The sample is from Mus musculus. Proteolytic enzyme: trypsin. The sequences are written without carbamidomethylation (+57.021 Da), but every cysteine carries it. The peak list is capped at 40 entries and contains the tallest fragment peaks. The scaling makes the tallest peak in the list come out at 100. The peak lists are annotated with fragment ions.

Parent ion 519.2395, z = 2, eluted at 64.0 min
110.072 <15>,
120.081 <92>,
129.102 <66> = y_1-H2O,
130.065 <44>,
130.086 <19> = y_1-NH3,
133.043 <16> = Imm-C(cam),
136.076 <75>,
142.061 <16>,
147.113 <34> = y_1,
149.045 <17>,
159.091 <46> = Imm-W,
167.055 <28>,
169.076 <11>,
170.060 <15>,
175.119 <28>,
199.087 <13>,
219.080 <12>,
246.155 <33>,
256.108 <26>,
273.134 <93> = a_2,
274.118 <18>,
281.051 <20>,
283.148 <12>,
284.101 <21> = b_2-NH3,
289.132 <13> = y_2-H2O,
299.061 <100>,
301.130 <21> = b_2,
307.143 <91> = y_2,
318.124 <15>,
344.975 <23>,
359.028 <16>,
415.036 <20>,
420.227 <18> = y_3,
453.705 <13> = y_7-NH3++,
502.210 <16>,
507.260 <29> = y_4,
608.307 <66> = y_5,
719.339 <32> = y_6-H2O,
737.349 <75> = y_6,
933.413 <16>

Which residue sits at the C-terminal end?
Lysine, written K.

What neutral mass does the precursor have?
With 1.00728 as the proton mass, (m/z − 1.00728) × 2 = 1036.464 Da.

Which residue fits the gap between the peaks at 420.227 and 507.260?
A gap of 87.033 fits serine (S), residue mass 87.032.

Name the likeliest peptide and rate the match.
#1 NWETSICK: confident

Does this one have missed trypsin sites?
The peptide contains none.